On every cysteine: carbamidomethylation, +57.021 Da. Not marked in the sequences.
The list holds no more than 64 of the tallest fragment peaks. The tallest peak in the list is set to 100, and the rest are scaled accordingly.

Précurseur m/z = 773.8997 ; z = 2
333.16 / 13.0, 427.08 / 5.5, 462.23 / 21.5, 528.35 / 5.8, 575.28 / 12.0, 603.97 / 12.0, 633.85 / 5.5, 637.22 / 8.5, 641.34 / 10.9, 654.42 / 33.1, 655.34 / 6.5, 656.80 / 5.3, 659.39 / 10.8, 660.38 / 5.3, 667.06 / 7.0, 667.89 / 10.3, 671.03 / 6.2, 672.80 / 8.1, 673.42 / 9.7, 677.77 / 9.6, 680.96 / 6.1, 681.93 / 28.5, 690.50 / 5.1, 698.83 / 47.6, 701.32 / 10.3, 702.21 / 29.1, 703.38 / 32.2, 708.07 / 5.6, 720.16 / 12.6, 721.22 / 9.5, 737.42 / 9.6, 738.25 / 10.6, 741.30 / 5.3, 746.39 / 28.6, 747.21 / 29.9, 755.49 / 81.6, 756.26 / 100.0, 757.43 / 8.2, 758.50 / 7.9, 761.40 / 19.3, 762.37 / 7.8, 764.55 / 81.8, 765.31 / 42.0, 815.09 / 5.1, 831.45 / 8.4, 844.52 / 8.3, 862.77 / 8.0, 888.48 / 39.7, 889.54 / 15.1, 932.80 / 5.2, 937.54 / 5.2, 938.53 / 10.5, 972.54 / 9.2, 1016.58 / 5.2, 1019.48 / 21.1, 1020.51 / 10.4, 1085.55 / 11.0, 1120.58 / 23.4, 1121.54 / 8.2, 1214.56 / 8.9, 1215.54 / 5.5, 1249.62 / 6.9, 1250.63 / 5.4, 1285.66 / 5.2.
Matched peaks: 333.16 = y3 +ASR; 462.23 = y4 +E; 575.28 = y5 +L; 703.38 = y6 +Q; 831.45 = y7 +Q; 888.48 = y8 +G; 1019.48 = y9 +M; 1120.58 = y10 +T; 1249.62 = y11 +E; 681.93 = y12^2 +L; 528.35 = b5; 659.39 = b6 +M; 844.52 = b8 +GQ; 972.54 = b9 +Q; 1085.55 = b10 +L; 1214.56 = b11 +E; 1285.66 = b12 +A; 641.34 = b6-H2O; 764.55 = parent-H2O^2; 660.38 = b6 13C; 889.54 = y8 13C; 1020.51 = y9 13C; 1121.54 = y10 13C; 1215.54 = b11 13C; 1250.63 = y11 13C
Peptide: LALETMGQQLEASR
Probability: 0.99
Other possibilities: none
Formula: C64H111N19O23S | Precursor mass error: +1.8 ppm | Matched intensity: 39% | Protein: CBM20 domain-containing protein (CHLRE_09g394621v5, A0A2K3DEH1) | Protein positions: 787-800

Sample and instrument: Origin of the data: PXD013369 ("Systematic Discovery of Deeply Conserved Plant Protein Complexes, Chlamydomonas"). Taxon: Chlamydomonas reinhardtii. Digestion protease: trypsin. The fragment scans are low resolution (about ±0.5 m/z).